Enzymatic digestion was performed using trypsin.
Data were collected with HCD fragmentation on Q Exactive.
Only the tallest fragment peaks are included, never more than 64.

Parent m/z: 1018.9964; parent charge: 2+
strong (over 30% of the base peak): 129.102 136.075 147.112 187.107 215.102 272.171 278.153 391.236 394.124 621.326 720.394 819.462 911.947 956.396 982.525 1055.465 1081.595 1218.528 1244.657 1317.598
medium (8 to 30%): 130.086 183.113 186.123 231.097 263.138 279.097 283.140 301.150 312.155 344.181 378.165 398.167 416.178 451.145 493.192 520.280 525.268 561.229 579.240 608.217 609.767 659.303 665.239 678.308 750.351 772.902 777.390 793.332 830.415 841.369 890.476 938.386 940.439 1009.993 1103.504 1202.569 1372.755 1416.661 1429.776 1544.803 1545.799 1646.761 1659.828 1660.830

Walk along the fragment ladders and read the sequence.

The precursor has m/z 1018.9964 and charge 2+, which gives a neutral mass of 2035.978 Da.

Reading from the C-terminal end, the y series starts at water plus a proton (19.018):
y1 147.112: +128.094 = K
y2 278.153: +131.041 = M
y3 391.236: +113.083 = L/I
y4 520.280: +129.044 = E
y5 621.326: +101.046 = T
y6 720.394: +99.068 = V
y7 819.462: +99.068 = V
y8 982.525: +163.063 = Y
y9 1081.595: +99.070 = V
y10 1244.657: +163.062 = Y
y11 1372.755: +128.098 = K
y12 1429.776: +57.021 = G
y13 1544.803: +115.027 = D
y14 1659.828: +115.025 = D
Step from the last y ion to MH+: 377.16 = residues left unassigned

b series, read from the N-terminus, starting from a proton (1.007):
b2 215.102: +214.095 = possibly D + V (order not shown)
b3 378.165: +163.063 = Y
b4 493.192: +115.027 = D
b5 608.217: +115.025 = D
b6 665.239: +57.022 = G
b7 793.332: +128.093 = K
b8 956.396: +163.064 = Y
b9 1055.465: +99.069 = V
b10 1218.528: +163.063 = Y
b11 1317.598: +99.070 = V
b12 1416.661: +99.063 = V
b14 1646.761: +230.100 = possibly E + T, or M + V (order not shown)
Beyond the last b ion, up to the whole peptide (MH+, less water): 372.21 = residues left unassigned

These steps get as far as (214.095 Da)YDDGKYVYVVTELMK, leaving the gaps open. Mass does not tell L from I, so L stands for either.

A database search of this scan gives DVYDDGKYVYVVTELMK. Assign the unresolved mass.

The gap of 214.095 is DV, calculated 214.095.
The whole peptide comes to 2035.981 Da, against 2035.978 measured.

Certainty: 99%
Fragment annotation: [(147.112, "y1"), (278.153, "y2"), (391.236, "y3"), (520.280, "y4"), (621.326, "y5"), (720.394, "y6"), (819.462, "y7"), (982.525, "y8"), (1081.595, "y9"), (1244.657, "y10"), (1372.755, "y11"), (1429.776, "y12"), (1544.803, "y13"), (772.902, "y13++"), (1659.828, "y14"), (830.415, "y14++"), (911.947, "y15++"), (215.102, "b2"), (378.165, "b3"), (493.192, "b4"), (608.217, "b5"), (665.239, "b6"), (793.332, "b7"), (956.396, "b8"), (1055.465, "b9"), (1218.528, "b10"), (609.767, "b10++"), (1317.598, "b11"), (659.303, "b11++"), (1416.661, "b12"), (1646.761, "b14"), (129.102, "y1-H2O"), (130.086, "y1-NH3"), (938.386, "b8-H2O"), (750.351, "b13-H2O++"), (187.107, "a2"), (1009.993, "prec-H2O++"), (186.123, "int(GK)"), (231.097, "int(TE)"), (263.138, "int(VY)"), (279.097, "int(YD)"), (301.150, "int(DGK)"), (344.181, "int(TEL)"), (394.124, "int(YDD)"), (416.178, "int(DDGK)"), (451.145, "int(YDDG)"), (525.268, "int(YVYV)"), (136.075, "immonium Y"), (1545.799, "y13 iso1"), (1660.830, "y14 iso1")]